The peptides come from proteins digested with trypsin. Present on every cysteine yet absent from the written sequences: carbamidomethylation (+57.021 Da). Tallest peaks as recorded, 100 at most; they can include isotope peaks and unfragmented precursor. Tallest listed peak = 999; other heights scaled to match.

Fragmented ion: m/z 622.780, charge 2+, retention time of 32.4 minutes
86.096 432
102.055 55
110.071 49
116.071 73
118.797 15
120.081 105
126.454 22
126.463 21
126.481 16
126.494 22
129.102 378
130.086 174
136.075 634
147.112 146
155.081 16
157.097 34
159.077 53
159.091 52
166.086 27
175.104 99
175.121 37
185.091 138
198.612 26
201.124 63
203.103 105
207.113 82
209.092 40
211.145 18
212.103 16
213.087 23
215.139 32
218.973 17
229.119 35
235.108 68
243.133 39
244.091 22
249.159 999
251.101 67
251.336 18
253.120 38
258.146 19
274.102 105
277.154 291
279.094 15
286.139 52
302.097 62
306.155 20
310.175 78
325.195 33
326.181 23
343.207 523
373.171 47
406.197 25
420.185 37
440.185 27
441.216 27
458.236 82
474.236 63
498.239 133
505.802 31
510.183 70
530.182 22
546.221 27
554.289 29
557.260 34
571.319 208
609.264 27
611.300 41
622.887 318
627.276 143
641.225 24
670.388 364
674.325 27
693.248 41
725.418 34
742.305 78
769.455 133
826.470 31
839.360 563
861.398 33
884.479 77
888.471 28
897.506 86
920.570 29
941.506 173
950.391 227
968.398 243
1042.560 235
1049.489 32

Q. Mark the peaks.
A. 147.11 y1, 310.18 y2, 441.22 y3, 498.24 y4, 627.28 y5, 742.31 y6, 839.36 y7, 420.19 y7 2+, 968.40 y8, 277.15 b2, 406.20 b3, 129.10 y1-H2O, 130.09 y1-NH3, 609.26 y5-H2O, 950.39 y8-H2O, 249.16 a2, 185.09 internal-PD-CO, 213.09 internal-PD, 215.14 internal-IE-CO, 243.13 internal-IE, 302.10 internal-DEG, 86.10 immonium L/I, 102.06 immonium E, 136.08 immonium Y

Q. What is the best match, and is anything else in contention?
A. YIEPDEGMYK [very strong]

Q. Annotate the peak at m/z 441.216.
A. The ion y3 accounts for m/z 441.216: the last 3 residues (MYK), charge 1+.